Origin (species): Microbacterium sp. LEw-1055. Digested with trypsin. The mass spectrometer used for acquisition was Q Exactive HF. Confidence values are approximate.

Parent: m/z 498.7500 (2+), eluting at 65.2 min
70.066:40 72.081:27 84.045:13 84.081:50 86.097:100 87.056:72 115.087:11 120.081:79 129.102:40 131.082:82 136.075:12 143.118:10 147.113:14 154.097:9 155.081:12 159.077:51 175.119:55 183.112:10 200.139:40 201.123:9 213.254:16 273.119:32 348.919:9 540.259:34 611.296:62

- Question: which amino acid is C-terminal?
  R = arginine.

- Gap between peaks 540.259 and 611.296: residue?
  Here the gap is 71.037, a match for alanine (A) with its residue mass of 71.037.

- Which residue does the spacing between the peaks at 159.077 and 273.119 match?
  The peaks are 114.042 apart, matching asparagine (N) with residue mass 114.043.

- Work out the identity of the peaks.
  175.119 [y1 +R], 540.259 [y4 +SFM], 611.296 [y5 +A], 159.077 [b2 +SA], 273.119 [b3 +N], 131.082 [a2], 86.097 [immonium L/I], 87.056 [immonium N], 120.081 [immonium F]

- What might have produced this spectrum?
  1. SANIASFMR: firm

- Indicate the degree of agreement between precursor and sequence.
  From the calculated m/z, 498.7502, an error of -0.4 ppm follows.